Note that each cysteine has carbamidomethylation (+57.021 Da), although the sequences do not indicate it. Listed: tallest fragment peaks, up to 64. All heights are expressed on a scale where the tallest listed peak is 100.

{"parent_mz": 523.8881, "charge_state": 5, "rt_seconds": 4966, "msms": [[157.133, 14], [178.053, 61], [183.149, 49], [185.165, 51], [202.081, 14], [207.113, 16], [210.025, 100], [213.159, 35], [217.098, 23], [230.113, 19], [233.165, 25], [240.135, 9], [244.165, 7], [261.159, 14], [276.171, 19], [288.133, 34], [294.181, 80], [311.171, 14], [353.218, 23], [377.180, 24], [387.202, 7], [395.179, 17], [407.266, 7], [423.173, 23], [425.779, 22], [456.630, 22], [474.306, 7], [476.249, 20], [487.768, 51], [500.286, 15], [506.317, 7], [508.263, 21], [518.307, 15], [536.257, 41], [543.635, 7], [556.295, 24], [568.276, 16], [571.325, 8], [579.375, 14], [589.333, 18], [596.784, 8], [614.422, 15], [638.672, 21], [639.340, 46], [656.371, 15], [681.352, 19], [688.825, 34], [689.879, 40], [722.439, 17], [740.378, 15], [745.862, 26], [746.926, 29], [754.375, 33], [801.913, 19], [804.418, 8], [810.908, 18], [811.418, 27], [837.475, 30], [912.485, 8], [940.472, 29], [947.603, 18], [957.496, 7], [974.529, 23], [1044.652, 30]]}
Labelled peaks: 185.17 is a2; 213.16 is b2; 230.11 is int. SAA; 276.17 is y2-H2O; 294.18 is y2; 353.22 is y6-NH3 2+; 377.18 is int. FSAA; 407.27 is y3; 487.77 is y8 2+; 500.29 is b5-H2O; 518.31 is b5; 543.64 is y14 3+; 556.30 is y9 2+; 571.33 is b6-H2O; 589.33 is b6; 638.67 is y18 3+; 639.34 is b14-NH3 2+; 681.35 is y12-NH3 2+; 689.88 is y12 2+; 722.44 is y6; 837.48 is y7; 912.49 is b10-H2O; 957.50 is y18 2+; 974.53 is y8
Best match: VIFSAALGGNGHIGPIHHDTTLIFK
ID confidence: 0.99
PTMs: none | Precursor mass error: +0.8 ppm | Observed mass: 2614.404 Da | Order taken from the database: V1-I2, F3-A5, G8-G11, H12-I13, G14-I16, T20-L22, F24-K25

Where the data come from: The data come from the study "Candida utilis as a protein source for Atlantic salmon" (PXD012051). This sample is of Salmo salar origin. Sample conditions: material: blood plasma. Proteins were cut into peptides with trypsin. The measurements were made on Q Exactive.